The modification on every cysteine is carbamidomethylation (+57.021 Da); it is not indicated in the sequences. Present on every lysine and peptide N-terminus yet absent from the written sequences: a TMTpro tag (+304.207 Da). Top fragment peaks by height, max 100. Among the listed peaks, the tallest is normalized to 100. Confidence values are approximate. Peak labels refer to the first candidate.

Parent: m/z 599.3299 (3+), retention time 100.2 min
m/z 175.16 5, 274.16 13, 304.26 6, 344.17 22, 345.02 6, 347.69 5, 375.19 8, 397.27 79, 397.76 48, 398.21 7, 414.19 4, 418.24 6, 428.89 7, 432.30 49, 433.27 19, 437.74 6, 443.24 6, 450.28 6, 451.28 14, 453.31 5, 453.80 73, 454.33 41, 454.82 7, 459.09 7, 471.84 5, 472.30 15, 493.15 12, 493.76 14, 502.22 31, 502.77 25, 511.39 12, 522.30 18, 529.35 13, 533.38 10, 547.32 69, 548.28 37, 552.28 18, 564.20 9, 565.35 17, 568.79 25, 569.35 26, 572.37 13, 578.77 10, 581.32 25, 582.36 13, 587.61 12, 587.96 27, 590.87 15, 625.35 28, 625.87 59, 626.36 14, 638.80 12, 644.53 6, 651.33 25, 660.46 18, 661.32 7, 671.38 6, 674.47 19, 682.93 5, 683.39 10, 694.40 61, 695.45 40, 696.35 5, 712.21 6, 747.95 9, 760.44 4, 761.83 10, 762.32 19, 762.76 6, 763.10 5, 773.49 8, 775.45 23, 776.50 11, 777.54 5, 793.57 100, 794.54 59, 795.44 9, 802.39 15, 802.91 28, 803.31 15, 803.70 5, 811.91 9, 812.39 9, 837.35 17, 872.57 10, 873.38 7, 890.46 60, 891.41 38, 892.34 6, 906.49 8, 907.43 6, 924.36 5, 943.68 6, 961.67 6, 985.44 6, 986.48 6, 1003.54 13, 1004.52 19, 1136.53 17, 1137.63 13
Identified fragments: [(175.16, "y1 +R"), (375.19, "y3 +TV"), (432.30, "y4 +G"), (547.32, "y5 +D"), (660.46, "y6 +L"), (775.45, "y7 +D"), (890.46, "y8 +D"), (1003.54, "y9 +L"), (502.22, "y9^2"), (552.28, "y10^2 +V"), (581.32, "b2 +FE"), (694.40, "b3 +I"), (793.57, "b4 +V"), (397.27, "b4^2"), (906.49, "b5 +L"), (453.80, "b5^2"), (511.39, "b6^2 +D"), (568.79, "b7^2 +D"), (625.35, "b8^2 +L"), (682.93, "b9^2 +D"), (414.19, "y4-H2O"), (529.35, "y5-H2O"), (986.48, "y9-NH3"), (274.16, "y2 or y5^2"), (433.27, "y4 isotope"), (661.32, "y6 isotope"), (776.50, "y7 isotope"), (794.54, "b4 isotope"), (891.41, "y8 isotope"), (907.43, "b5 isotope")]
Sequence: FEIVLDDLDGTVR, probability 99%
Mods: only the fixed ones
Chemical formula: C74[13C]7H131N17[15N]2O26
Calculated mass: 1794.9688 Da
Mass error: -0.5 ppm
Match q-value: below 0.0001
From protein: Uncharacterized protein (KY5_4624, A0A291QDF6)
Organism: Streptomyces formicae
Neutral mass: 1794.968 Da
Order not fixed by the main ion series: F1-E2, T11-V12

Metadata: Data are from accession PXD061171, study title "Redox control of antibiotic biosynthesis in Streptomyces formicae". The sample comes from Streptomyces formicae. Proteins were subjected to digestion with trypsin. Acquisition details: instrument Orbitrap Eclipse, fragmentation CID. Fragments were measured at unit resolution, so match them within 0.5 m/z.